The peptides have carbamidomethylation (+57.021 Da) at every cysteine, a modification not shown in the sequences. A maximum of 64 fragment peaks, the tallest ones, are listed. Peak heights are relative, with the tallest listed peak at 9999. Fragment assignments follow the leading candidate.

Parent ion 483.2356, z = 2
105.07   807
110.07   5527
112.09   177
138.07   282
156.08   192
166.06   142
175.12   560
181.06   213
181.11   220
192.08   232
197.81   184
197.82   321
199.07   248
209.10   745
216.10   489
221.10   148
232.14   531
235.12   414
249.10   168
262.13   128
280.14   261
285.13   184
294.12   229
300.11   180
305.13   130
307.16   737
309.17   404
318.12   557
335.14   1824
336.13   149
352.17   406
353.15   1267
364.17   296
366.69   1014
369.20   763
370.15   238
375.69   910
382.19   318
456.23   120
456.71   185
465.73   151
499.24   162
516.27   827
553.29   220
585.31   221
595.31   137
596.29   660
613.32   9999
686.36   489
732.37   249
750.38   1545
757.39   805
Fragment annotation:
175.12  y1
232.14  y2
369.20  y3
516.27  y4
613.32  y5
307.16  y5^2
750.38  y6
375.69  y6^2
216.10  b2
353.15  b3
352.17  y3-NH3
499.24  y4-NH3
596.29  y5-NH3
199.07  b2-NH3
335.14  b3-H2O
336.13  b3-NH3
235.12  internal-HP
285.13  internal-FH
382.19  internal-HPF
110.07  H immonium
112.09  R-NH3 immonium
Sequence: SQHPFHGR, probability 99%
Mods: none
Explained intensity: 74%
Species: Homo sapiens
Precursor neutral mass: 964.457 Da
Residues whose order the peaks leave open: S1-Q2

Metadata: The biological material was derived from Homo sapiens. Recorded for this sample: strain: HEK293; material: cells; extract: total proteome; method: SILAC labelling; fraction: 14. Enzyme: trypsin. The experiment used HCD for fragmentation.